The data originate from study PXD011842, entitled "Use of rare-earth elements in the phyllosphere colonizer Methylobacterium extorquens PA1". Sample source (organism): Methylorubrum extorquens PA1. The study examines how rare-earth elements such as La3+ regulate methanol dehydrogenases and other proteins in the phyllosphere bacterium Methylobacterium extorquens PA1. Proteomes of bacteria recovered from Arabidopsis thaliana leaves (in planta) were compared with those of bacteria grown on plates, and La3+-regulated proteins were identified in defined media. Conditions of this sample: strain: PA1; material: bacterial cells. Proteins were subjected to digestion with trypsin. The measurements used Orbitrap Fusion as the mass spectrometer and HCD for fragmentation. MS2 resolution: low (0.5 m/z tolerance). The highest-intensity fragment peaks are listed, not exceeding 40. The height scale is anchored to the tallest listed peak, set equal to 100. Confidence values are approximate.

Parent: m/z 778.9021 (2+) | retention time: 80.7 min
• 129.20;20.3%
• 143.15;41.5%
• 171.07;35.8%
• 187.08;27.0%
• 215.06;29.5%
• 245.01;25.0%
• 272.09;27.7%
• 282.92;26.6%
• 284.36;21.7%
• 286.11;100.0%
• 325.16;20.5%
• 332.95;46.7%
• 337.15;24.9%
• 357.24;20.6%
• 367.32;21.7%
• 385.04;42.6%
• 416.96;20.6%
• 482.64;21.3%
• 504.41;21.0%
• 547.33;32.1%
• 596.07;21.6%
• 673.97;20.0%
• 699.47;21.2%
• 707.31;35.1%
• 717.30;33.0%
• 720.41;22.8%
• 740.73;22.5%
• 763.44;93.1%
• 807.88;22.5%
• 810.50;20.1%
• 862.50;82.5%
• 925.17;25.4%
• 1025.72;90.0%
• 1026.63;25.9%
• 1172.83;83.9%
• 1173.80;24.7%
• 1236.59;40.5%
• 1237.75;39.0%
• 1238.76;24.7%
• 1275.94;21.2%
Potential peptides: {"AVDVFYVTDLTGTR": "near certain, 99%"}
Mods: none
Precursor mass error: +0.9 ppm
Intensity explained: 55%
Backbone bonds with an ion: 8 of 13
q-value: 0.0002
Source protein: Bifunctional uridylyltransferase/uridylyl-removing enzyme (glnD, A0AAX3WG94)
Protein's organism: Methylorubrum extorquens
Neutral mass: 1555.790 Da
Assignments: 143.15: a2; 171.07: b2; 286.11: b3; 332.95: y3; 357.24: a4; 367.32: b4-18; 385.04: b4; 504.41: a5 or y9-18^2+; 547.33: y5; 763.44: y7; 862.50: y8; 1025.72: y9; 1026.63: y9 13C; 1172.83: y10; 1173.80: y10 13C